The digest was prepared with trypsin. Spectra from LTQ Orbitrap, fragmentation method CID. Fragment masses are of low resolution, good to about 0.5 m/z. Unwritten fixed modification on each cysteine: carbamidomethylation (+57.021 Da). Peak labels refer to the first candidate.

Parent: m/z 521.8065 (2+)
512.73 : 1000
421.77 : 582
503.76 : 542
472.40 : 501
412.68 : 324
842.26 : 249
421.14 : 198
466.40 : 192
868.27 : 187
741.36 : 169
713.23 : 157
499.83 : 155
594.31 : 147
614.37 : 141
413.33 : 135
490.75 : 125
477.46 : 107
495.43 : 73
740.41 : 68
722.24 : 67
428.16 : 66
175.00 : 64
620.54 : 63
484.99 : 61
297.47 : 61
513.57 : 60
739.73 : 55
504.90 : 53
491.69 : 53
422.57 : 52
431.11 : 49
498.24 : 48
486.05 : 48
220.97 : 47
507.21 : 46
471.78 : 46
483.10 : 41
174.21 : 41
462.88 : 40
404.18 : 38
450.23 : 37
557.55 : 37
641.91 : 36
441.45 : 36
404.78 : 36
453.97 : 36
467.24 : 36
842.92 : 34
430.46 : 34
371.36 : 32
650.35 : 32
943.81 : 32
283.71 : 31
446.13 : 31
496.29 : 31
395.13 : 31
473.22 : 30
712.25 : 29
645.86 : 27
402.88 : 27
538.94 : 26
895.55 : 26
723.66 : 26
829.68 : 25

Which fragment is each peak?
ion	m/z
y1	175.00
y6-H2O(2+)	412.68
a4	421.14
y6(2+)	421.77
b4-H2O	431.11
y3	466.40
y3 iso1	467.24
y7(2+)	472.40
precursor-H2O(2+)	512.73
y4	594.31
b6-H2O	722.24
b6	740.41
y5	741.36
y6	842.26
b7	868.27

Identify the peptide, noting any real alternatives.
  VTTFKYKR 99%

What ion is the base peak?
The ion precursor-H2O(2+) gives the peak at m/z 512.73; it corresponds to the whole peptide after loss of water.